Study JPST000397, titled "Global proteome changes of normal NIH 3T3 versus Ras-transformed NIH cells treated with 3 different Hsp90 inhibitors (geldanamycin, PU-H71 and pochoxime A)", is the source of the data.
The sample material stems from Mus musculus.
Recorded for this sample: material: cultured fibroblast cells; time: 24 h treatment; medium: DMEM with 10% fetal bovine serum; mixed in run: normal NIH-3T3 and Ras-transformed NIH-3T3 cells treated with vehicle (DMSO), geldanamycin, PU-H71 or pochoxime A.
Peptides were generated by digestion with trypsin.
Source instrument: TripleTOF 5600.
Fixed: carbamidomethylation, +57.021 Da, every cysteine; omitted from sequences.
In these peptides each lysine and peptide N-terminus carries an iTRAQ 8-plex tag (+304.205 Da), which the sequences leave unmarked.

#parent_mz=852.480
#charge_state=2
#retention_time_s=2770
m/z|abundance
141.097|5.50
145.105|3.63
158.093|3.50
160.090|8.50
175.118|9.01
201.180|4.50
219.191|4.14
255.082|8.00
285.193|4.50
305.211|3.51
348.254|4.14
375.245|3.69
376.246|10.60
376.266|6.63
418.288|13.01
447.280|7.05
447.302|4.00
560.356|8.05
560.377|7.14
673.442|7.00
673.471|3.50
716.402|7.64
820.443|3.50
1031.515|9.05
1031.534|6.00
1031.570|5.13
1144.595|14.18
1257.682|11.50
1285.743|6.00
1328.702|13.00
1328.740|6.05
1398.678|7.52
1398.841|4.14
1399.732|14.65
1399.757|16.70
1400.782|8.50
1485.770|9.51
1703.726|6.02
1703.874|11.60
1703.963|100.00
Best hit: AALLGEELASAAGAR, probability 0.90
PTMs: only the fixed ones; Calculated mass: 1702.9521 Da; Bonds covered: 6 of 14; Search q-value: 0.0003; Protein match: Calcium-binding and coiled-coil domain-containing protein 1 (Calcoco1, Q8CGU1); Organism: Mus musculus; Neutral mass: 1702.945 Da; Residues the ladder does not order: G5-E7, L8-A14
Labelled peaks:
* 1144.595 = y12
* 1328.702 = y14
* 1257.682 = y13
* 376.246 = b1
* 1031.515 = y11
* 175.118 = y1
* 716.402 = y8
* 560.377 = b3
* 447.280 = b2
* 673.442 = b4
* 348.254 = a1
* 305.211 = intact tag
* 158.093 = y1-NH3